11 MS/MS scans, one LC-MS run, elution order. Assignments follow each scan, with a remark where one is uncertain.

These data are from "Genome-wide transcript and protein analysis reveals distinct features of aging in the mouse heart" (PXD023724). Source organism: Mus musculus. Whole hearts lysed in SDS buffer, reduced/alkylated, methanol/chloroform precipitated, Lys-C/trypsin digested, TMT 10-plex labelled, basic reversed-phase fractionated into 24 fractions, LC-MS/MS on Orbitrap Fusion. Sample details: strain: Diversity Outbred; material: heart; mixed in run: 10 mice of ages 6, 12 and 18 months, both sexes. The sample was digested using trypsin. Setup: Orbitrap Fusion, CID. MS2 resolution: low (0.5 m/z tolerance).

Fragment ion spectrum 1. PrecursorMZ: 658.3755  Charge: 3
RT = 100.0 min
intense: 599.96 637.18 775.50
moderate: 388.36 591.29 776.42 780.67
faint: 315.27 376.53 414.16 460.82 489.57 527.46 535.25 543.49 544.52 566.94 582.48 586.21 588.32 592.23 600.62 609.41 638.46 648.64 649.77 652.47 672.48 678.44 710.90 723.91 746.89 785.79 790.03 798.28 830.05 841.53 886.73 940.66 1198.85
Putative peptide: NSLVLQWK(tmt)PPVYSGR, probability 99%
Mods: a TMT 6/10/11-plex tag on K8; Elemental formula: C89[13C]4H146N23[15N]O23; Organism: Mus musculus; Observed mass: 1972.105 Da
Marked peaks:
| m/z | ion |
|---|---|
| 599.96 | b8^2 |
| 775.50 | y7 |
| 780.67 | y11^2 |
| 776.42 | y7 13C |
| 388.36 | y7^2 |
| 1198.85 | b8 |
| 830.05 | y12^2 |
| 566.94 | y8^2 |
| 886.73 | y13^2 |
| 315.27 | b3 |
| 638.46 | b6-NH3 |
| 652.47 | precursor-H2O^3 |
| 648.64 | b9^2 |
| 678.44 | y6 |
| 841.53 | b7 |
| 723.91 | y10^2 |
| 527.46 | b5 |

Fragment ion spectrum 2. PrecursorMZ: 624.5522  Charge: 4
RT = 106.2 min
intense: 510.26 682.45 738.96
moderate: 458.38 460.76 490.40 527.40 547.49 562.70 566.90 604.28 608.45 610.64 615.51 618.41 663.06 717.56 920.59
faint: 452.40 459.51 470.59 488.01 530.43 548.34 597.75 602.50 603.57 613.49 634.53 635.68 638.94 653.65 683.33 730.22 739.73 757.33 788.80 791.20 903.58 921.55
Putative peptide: (tmt)-DLYANNVLSGGTTM(ox)YPGIADR plus a sodium ion in place of a proton (+21.982 Da), site not determined, probability 20%; alternatively (tmt)-DLYANNVLSGGTTMYP(ox)GIADR with a sodium ion in place of a proton (+21.982 Da); the site is not settled, probability 20%; alternatively another sequence or form, probability 60%
The fragments leave the site open.
Observed mass: 2494.180 Da
Marked peaks for the first candidate:
| m/z | ion |
|---|---|
| 738.96 | y14^2 |
| 682.45 | y13^2 |
| 510.26 | b7^2 |
| 920.59 | b6 |
| 610.64 | y11^2 or b9^2 |
| 458.38 | b2 |
| 921.55 | b6 13C |

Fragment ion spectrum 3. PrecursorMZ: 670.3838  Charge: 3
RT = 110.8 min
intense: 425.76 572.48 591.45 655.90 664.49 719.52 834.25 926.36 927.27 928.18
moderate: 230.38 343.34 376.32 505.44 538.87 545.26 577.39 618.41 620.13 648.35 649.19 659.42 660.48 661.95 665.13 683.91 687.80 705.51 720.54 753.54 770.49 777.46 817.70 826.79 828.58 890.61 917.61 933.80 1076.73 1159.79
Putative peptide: unidentified
Observed mass: 2008.130 Da

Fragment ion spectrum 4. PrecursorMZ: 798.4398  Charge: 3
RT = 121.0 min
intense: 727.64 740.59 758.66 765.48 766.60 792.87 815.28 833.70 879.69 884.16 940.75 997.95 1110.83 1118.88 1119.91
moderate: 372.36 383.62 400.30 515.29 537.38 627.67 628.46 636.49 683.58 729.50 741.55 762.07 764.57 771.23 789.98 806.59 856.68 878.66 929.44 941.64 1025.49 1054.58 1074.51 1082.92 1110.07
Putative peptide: unidentified
Observed mass: 2392.298 Da

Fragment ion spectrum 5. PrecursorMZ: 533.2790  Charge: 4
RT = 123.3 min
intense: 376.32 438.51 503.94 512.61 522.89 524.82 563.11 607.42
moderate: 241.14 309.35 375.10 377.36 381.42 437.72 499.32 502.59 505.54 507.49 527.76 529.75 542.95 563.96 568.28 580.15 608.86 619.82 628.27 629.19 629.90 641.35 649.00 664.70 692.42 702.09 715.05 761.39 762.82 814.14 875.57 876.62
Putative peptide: (tmt)-FETPGIMQFTNEEK(tmt) selected as M+1, probability 99%
Mods: a TMT 6/10/11-plex tag on the N-terminus and a TMT 6/10/11-plex tag on K14; Elemental formula: C90[13C]8H151N19[15N]2O29S; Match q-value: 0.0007; Organism: Mus musculus; Observed mass: 2129.087 Da (M+1 peak)
Marked peaks:
| m/z | ion |
|---|---|
| 376.32 | y1 |
| 607.42 | b3 |
| 563.11 | y7^2 |
| 505.54 | y2 |
| 628.27 | y8^2 |
| 761.39 | b5 |

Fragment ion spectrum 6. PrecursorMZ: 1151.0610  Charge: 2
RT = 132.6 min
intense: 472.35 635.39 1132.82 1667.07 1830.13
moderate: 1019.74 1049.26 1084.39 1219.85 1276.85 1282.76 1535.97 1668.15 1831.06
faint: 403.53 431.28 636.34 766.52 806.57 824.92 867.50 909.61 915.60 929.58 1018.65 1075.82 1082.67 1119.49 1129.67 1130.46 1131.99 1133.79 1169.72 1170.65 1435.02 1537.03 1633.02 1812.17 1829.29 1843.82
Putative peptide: (tmt)-DLYANNVLSGGTTMYPGIAD, probability 99%
Mods: a TMT 6/10/11-plex tag on the N-terminus; Elemental formula: C98[13C]4H158N23[15N]O34S; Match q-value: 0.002; Observed mass: 2300.107 Da
Marked peaks:
| m/z | ion |
|---|---|
| 1667.07 | b14 |
| 1830.13 | b15 |
| 472.35 | y5 |
| 635.39 | y6 |
| 1132.82 | b8 |
| 1831.06 | b15 13C |
| 1219.85 | b9 |
| 1019.74 | b7 |
| 1282.76 | y13 |
| 1535.97 | b13 |
| 1668.15 | b14 13C |
| 1276.85 | b10 |
| 1435.02 | b12 |
| 1082.67 | y11 |
| 1169.72 | y12 |
| 636.34 | y6 13C |
| 1812.17 | b15-H2O |
| 766.52 | y7 |
| 867.50 | y8 |
| 1537.03 | b13 13C |
| 1133.79 | b8 13C |
| 1170.65 | y12 13C |
| 806.57 | b5 |

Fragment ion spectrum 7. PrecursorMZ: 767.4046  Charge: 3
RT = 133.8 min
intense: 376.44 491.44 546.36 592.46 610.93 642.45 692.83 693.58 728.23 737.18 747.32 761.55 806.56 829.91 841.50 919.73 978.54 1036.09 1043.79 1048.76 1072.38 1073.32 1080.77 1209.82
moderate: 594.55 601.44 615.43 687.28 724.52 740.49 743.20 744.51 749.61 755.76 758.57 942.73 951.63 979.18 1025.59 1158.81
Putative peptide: unassigned
Observed mass: 2299.192 Da

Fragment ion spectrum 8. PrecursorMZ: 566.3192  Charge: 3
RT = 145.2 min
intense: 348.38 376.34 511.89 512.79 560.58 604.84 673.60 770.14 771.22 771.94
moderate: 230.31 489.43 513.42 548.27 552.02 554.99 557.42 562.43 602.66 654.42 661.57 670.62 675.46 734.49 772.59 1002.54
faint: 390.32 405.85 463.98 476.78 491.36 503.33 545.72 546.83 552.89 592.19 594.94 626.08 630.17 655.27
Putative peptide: (tmt)-C(cam)GPMVLDALIK(tmt), carrying a sodium ion in place of a proton (+21.982 Da) at an undetermined site, probability 90%
Organism: Mus musculus; Observed mass: 1695.936 Da
Marked peaks:
| m/z | ion |
|---|---|
| 512.79 | b7^2 |
| 376.34 | y1 |
| 673.60 | y4 |
| 511.89 | y7^2 |
| 560.58 | precursor-H2O^3 |
| 604.84 | b9^2 |
| 489.43 | y2 |
| 654.42 | y10^2 |
| 661.57 | b10^2 |
| 548.27 | b8^2 |
| 675.46 | b4 |
| 602.66 | y3 |
| 626.08 | y9^2 |
| 405.85 | y5^2 |
| 390.32 | b1 |

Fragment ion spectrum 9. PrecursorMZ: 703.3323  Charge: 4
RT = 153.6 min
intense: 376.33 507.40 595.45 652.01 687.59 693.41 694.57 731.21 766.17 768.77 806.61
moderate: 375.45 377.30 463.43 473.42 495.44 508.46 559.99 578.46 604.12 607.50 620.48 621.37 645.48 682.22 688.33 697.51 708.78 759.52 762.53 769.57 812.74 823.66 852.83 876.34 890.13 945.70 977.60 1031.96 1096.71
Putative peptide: (tmt)-M(ox)MLQATGETITEDDIEELMK(tmt) and a calcium ion in place of two protons (+37.947 Da), position not fixed by the fragments, probability 55%; alternatively (tmt)-MM(ox)LQATGETITEDDIEELMK(tmt), carrying a calcium ion in place of two protons (+37.947 Da) at an undetermined site, probability 35%
The fragments leave the site open.
Organism: Mus musculus; Observed mass: 2809.300 Da
Marked peaks for the first candidate:
| m/z | ion |
|---|---|
| 507.40 | y2 |
| 376.33 | y1 |
| 620.48 | y3 |
| 945.70 | y14^2 |
| 852.83 | y12^2 or b13^2 |
| 375.45 | y4^2 or b4^2 |

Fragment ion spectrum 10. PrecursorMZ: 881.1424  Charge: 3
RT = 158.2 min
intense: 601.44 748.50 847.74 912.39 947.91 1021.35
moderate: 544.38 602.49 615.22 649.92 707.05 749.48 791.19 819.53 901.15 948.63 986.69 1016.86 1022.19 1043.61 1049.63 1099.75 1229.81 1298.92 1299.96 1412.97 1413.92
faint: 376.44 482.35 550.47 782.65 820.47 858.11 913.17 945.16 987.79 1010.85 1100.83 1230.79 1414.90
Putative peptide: (tmt)-GTLEDQIIQANPALEAFGN(-nh3)AK(tmt), probability 75%; alternatively another sequence or form, probability 25%
Observed mass: 2640.405 Da
Marked peaks:
| m/z | ion |
|---|---|
| 601.44 | y4 |
| 1021.35 | b17^2 |
| 947.91 | b16^2 |
| 912.39 | b15^2 |
| 748.50 | y5 |
| 847.74 | b14^2 |
| 602.49 | y4 13C |
| 819.53 | y6 |
| 1099.75 | b8 |
| 948.63 | y7 |
| 1412.97 | b11 |
| 1413.92 | b11 13C |
| 544.38 | y3 |
| 1229.81 | y10 |
| 986.69 | b7 |
| 1049.63 | b18^2 |
| 791.19 | b13^2 |
| 1043.61 | y8-H2O |
| 649.92 | b10^2 |
| 707.05 | b11^2 |
| 1298.92 | b10 |
| 749.48 | y5 13C |
| 1299.96 | b10 13C |
| 987.79 | b7 13C |
| 1230.79 | y10 13C |
| 1100.83 | b8 13C |
| 1414.90 | y12 |
| 550.47 | b8^2 |
| 820.47 | y6 13C |
| 376.44 | y1 |

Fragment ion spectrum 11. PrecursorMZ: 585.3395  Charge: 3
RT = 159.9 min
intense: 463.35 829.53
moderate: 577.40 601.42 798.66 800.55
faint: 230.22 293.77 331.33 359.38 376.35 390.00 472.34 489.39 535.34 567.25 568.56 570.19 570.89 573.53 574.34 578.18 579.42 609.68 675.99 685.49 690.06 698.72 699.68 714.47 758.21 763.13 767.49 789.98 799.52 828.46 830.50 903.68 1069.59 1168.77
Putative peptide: unidentified
Observed mass: 1752.997 Da